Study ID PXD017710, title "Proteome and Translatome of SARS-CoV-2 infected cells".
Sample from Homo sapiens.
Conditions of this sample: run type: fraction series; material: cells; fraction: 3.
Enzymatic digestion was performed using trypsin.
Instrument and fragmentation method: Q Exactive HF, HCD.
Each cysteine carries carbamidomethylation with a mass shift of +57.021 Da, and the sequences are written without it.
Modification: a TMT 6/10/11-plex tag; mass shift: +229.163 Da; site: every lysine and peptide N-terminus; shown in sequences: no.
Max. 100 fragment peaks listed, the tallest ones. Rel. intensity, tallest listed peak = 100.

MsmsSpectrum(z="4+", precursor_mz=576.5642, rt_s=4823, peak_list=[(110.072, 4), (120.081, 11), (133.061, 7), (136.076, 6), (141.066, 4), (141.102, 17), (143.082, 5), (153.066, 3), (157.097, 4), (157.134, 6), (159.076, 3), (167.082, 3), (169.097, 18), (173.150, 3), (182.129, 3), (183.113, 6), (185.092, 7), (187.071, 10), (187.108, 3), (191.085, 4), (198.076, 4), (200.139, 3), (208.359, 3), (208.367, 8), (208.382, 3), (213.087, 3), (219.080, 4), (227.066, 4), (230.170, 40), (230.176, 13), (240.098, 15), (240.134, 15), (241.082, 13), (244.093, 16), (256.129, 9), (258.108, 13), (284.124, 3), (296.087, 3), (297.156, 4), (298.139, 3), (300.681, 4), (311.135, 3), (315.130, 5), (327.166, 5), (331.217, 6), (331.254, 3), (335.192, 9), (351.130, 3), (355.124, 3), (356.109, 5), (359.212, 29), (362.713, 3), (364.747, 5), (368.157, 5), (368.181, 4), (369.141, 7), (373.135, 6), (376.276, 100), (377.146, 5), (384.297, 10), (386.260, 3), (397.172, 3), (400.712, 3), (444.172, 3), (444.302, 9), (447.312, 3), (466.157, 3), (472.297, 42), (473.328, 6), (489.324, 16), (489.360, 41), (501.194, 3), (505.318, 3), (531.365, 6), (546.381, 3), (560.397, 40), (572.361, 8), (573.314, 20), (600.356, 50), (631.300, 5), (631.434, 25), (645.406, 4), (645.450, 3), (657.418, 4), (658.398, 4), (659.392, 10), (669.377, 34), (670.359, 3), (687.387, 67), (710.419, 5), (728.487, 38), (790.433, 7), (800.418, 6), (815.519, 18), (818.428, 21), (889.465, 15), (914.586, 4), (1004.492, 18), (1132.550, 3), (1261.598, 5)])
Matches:
* ELQSMADQEQVSPAAIK - 0.99
Mods: only the fixed ones; Molecular formula: C93[13C]8H169N23[15N]2O33S; Calculated monoisotopic mass: 2302.2244 Da; Error: +1.4 ppm; Source protein: Pyrroline-5-carboxylate reductase 1, mitochondrial (PYCR1, P32322); Location: 267-283; Taxon: Homo sapiens
Peak annotations:
376.276 y1
489.360 y2
560.397 y3
631.434 y4
728.487 y5
364.747 y5(2+)
815.519 y6
914.586 y7
359.212 b1
472.297 b2
600.356 b3
687.387 b4
818.428 b5
889.465 b6
1004.492 b7
1132.550 b8
1261.598 b9
669.377 b4-H2O
670.359 b4-NH3
800.418 b5-H2O
331.217 a1
444.302 a2
572.361 a3
659.392 a4
790.433 a5
141.102 internal PA-CO
143.082 internal AA
157.097 internal SP-CO
159.076 internal AD-CO
167.082 internal SP-H2O
169.097 internal PA
185.092 internal SP
187.071 internal AD
187.108 internal VS
191.085 internal SM-CO
219.080 internal SM
240.098 internal QE-H2O
240.134 internal PAA
244.093 internal DQ
256.129 internal SPA
258.108 internal QE
315.130 internal ADQ
327.166 internal SPAA
355.124 internal DQE-H2O
373.135 internal DQE
444.172 internal ADQE
501.194 internal DQEQ
230.170 whole tag